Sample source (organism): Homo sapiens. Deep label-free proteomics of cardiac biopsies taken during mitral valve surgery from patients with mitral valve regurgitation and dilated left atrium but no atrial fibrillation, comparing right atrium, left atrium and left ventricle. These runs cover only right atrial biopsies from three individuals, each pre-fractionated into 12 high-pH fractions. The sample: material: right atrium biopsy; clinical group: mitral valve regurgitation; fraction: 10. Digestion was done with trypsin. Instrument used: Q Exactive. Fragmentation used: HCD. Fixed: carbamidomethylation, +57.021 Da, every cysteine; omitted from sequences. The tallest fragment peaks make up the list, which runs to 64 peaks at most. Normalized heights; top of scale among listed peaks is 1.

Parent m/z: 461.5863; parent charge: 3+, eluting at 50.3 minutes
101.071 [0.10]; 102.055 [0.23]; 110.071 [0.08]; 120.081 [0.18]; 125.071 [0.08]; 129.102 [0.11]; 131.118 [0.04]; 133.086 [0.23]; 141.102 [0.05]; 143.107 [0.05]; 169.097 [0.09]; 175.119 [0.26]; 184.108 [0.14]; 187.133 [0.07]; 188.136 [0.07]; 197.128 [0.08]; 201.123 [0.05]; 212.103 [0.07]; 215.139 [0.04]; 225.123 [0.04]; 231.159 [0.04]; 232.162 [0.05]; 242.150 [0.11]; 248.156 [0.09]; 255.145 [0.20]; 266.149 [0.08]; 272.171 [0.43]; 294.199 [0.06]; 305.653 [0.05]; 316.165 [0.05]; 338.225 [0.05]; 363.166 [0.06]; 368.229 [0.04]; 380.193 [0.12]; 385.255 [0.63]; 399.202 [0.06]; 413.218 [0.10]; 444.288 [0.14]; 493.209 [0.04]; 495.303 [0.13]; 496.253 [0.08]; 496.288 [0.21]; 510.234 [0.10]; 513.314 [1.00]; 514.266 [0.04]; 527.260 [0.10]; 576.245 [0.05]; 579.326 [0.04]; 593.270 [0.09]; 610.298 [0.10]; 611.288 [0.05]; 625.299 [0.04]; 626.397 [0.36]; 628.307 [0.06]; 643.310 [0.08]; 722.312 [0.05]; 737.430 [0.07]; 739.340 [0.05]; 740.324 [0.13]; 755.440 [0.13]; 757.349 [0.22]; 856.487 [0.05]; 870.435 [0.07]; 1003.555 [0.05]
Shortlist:
1) NPPAFTELQLPR, 0.99
Elemental formula: C63H99N17O18 | Theoretical neutral mass: 1381.7354 Da | Share of listed intensity explained: 76% | From protein: 2',5'-phosphodiesterase 12 (PDE12, Q6L8Q7) | Position in protein: 160-171 | Residues the ladder does not order: N1-P2, P3-A4
Identified fragments:
101.071 imm Q
102.055 imm E
120.081 imm F
141.102 PA-CO internal
169.097 PA internal
175.119 y1
184.108 a2
212.103 b2
242.150 LQ internal
255.145 y2-NH3
266.149 PPA internal
272.171 y2
316.165 PAF internal
363.166 b4-NH3
368.229 y3-NH3
380.193 b4
385.255 y3
413.218 PPAF internal
495.303 y4-H2O
496.288 y4-NH3
510.234 b5-NH3
513.314 y4
514.266 PPAFT internal
527.260 b5
610.298 b6-H2O
611.288 b6-NH3
626.397 y5
628.307 b6
643.310 PPAFTE internal
737.430 y6-H2O
739.340 b7-H2O
740.324 b7-NH3
755.440 y6
757.349 b7
856.487 y7
870.435 b8
1003.555 y8